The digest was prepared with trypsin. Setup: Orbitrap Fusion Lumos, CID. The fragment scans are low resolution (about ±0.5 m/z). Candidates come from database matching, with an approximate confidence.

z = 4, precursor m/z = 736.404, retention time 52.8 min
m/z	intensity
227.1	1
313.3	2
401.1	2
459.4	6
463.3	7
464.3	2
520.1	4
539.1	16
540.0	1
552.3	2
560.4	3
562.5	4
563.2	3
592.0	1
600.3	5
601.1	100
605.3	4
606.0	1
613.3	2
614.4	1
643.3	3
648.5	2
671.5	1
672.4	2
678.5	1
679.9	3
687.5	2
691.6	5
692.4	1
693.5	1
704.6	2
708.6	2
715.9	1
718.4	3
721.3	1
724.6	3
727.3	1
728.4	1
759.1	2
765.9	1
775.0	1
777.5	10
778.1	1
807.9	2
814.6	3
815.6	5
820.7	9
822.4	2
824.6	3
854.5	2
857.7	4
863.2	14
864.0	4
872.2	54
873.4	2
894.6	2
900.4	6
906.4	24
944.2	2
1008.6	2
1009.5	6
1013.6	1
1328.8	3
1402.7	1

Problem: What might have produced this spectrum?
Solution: ILEQEEEEEQAGK(tmt)PGEPSK(tmt)K(tmt)
Estimated probability: 0.99

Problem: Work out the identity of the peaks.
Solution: 459.4 -> y4(2+), 601.1 -> y7(2+), 648.5 -> y12(3+), 691.6 -> y13(3+), 777.5 -> y15(3+), 820.7 -> y3, 854.5 -> b7-17, 863.2 -> b13-18(2+) or y17(3+), 872.2 -> b13(2+), 906.4 -> y18(3+), 1328.8 -> b11

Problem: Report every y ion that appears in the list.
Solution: y3, y4, y7, y12, y13, y15 and y18.

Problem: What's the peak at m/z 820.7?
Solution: The peak at m/z 820.7 is y3: the last 3 residues (SKK), charge 1+.

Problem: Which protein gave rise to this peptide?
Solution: Serrate RNA effector molecule homolog (SRRT, Q9BXP5), residues 267 to 286.